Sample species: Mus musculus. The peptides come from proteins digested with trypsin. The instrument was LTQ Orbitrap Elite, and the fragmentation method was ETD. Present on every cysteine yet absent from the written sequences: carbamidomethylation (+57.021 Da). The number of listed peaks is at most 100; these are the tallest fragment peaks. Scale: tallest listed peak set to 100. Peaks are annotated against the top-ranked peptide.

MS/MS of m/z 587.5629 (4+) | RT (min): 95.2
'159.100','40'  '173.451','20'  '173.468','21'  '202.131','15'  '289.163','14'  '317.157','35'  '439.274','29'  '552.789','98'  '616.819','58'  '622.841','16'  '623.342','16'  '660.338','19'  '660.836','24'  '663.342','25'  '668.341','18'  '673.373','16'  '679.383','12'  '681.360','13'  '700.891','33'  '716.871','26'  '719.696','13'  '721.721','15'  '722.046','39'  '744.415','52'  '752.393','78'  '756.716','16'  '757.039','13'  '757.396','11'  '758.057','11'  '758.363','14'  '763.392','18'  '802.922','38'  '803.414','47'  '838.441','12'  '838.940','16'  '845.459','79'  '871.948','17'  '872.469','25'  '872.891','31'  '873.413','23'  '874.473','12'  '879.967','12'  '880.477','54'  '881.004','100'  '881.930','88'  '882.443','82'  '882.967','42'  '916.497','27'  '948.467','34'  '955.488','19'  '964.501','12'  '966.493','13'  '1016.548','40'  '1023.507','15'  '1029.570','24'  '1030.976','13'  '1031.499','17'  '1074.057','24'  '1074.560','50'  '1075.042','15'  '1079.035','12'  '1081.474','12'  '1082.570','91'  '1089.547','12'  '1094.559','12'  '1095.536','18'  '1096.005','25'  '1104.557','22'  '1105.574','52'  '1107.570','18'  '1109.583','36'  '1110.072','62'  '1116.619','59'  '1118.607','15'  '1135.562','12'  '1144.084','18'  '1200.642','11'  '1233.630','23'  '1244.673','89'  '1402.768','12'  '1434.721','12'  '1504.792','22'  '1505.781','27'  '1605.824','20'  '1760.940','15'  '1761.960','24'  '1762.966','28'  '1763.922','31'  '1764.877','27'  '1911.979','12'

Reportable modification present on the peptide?
No, none.

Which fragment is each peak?
681.360 y7 | 202.131 z2 | 317.157 z3 | 948.467 z9 | 1104.557 z10 | 552.789 z10 2+ | 616.819 z11 2+ | 660.338 z12 2+ | 716.871 z13 2+ | 752.393 z14 2+ | 802.922 z15 2+ | 838.441 z16 2+ | 955.488 z18 2+ | 721.721 z20 3+ | 439.274 c4 | 673.373 c6 | 744.415 c7 | 845.459 c8 | 916.497 c9 | 1029.570 c10 | 1116.619 c11 | 1244.673 c12 | 622.841 c12 2+ | 700.891 c13 2+ | 1016.548 c19 2+ | 1074.057 c20 2+ | 1109.583 c21 2+ | 1105.574 z10+H | 1233.630 z11+H | 1504.792 z14+H | 623.342 c12 2+ 13C | 660.836 z12 2+ 13C | 838.940 z16 2+ 13C | 1074.560 c20 2+ 13C

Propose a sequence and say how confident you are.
{"APRPFSATALSQRWPPPPGDAK": "99%"}